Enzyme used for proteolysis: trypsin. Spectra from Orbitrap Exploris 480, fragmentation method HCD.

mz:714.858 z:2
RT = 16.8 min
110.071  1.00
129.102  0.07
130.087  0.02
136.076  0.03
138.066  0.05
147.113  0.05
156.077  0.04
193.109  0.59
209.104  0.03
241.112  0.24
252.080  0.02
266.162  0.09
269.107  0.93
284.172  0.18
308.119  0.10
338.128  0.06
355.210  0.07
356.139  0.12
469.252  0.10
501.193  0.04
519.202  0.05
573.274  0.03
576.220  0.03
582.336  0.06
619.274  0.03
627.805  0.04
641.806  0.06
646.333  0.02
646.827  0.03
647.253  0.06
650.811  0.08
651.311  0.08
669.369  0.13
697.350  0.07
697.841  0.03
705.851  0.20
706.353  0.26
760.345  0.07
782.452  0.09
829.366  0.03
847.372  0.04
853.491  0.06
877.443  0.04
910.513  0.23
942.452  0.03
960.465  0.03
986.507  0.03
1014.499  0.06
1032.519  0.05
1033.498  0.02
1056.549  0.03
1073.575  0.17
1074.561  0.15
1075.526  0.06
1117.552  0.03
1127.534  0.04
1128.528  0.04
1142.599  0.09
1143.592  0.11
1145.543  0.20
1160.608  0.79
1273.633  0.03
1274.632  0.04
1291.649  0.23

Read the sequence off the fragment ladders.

Precursor: m/z 714.858; charge: 2+; neutral mass: 1427.701 Da.

y-ion series, C-terminus onward, starting at 19.018 (water plus a proton):
y1 147.113: +128.095 = K
y2 284.172: +137.059 = H
y3 355.210: +71.038 = A
y4 469.252: +114.042 = N
y5 582.336: +113.084 = L/I
y6 669.369: +87.033 = S
y7 782.452: +113.083 = L/I
y8 853.491: +71.039 = A
y9 910.513: +57.022 = G
y10 1073.575: +163.062 = Y
y11 1160.608: +87.033 = S
y12 1291.649: +131.041 = M
Mass difference, last y ion to MH+: 137.06 = H

The b ions, taken from the N-terminus, build up from a proton (1.007):
b2 269.107: +268.100 = a gap consistent with H + M
b3 356.139: +87.032 = S
b4 519.202: +163.063 = Y
b5 576.220: +57.018 = G
b7 760.345: +184.125 = a gap consistent with A + L/I
b8 847.372: +87.027 = S
b9 960.465: +113.093 = L/I
b11 1145.543: +185.078 = a gap consistent with A + N, or G + Q
Step from the final b ion to the whole peptide (MH+ - H2O): 265.16 = a gap consistent with H + K

Match = HMSYGALSLNAHK, mass (calc.) = 1427.698 Da. The ladders do not distinguish L from I.

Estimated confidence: very strong, 99%
Interpreted peaks:
m/z 110.071: Imm-H
m/z 269.107: b2+
m/z 1160.608: y11+
m/z 706.353: precursor-H2O++ isotope
m/z 241.112: a2+
m/z 910.513: y9+
m/z 1291.649: y12+
m/z 1145.543: b11+
m/z 705.851: precursor-H2O++
m/z 284.172: y2+
m/z 1073.575: y10+
m/z 669.369: y6+
m/z 356.139: b3+
m/z 1143.592: y11-H2O+ isotope
m/z 469.252: y4+
m/z 782.452: y7+
m/z 1142.599: y11-H2O+
m/z 266.162: y2-H2O+
m/z 760.345: b7+
m/z 355.210: y3+
m/z 129.102: y1-H2O+
m/z 641.806: b12++
m/z 853.491: y8+
m/z 582.336: y5+
m/z 338.128: b3-H2O+
m/z 147.113: y1+
m/z 519.202: b4+
m/z 501.193: b4-H2O+
m/z 847.372: b8+
m/z 1128.528: b11-H2O+ isotope
m/z 1274.632: y12-NH3+
m/z 1127.534: b11-H2O+
m/z 1273.633: y12-H2O+
m/z 1117.552: a11+
m/z 573.274: b11++
m/z 576.220: b5+
m/z 829.366: b8-H2O+
m/z 136.076: Imm-Y
m/z 209.104: int. AH
m/z 960.465: b9+
m/z 942.452: b9-H2O+
m/z 1056.549: y10-NH3+
m/z 646.333: y12++
m/z 130.087: y1-NH3+